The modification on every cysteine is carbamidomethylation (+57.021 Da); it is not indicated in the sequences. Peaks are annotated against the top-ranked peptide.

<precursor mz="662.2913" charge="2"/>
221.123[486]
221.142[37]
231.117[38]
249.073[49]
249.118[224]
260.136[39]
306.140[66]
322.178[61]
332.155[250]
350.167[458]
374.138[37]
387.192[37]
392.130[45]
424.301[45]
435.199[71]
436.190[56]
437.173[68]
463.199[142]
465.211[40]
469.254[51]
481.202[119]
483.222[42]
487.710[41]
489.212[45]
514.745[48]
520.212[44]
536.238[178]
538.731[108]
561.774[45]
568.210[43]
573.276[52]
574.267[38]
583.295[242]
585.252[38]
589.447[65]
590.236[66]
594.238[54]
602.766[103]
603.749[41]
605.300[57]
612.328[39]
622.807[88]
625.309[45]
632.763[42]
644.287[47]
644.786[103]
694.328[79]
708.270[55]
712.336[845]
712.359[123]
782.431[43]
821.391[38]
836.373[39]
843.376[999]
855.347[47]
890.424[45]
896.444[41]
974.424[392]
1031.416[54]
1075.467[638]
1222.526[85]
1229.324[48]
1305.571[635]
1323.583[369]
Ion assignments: 469.254 [y3 +FFR], 583.295 [y4 +N], 712.336 [y5 +E], 843.376 [y6 +M], 974.424 [y7 +M], 487.710 [y7++], 1075.467 [y8 +T], 1222.526 [y9 +F], 249.118 [b2 +TF], 350.167 [b3 +T], 481.202 [b4 +M], 855.347 [b7 +MEN], 694.328 [y5-H2O], 602.766 [y9-H2O++], 231.117 [b2-H2O], 332.155 [b3-H2O], 463.199 [b4-H2O], 594.238 [b5-H2O], 221.123 [a2], 322.178 [a3], 1323.583 [p], 392.130 [internal-MME]
Candidate: TFTMMENFFR
Posterior probability: 99%
Molecular formula: C60H86N14O16S2
Precursor mass error: -8.1 ppm
Intensity explained: 66%
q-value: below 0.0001
Order taken from the database: F8-R10

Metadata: The protease here was trypsin.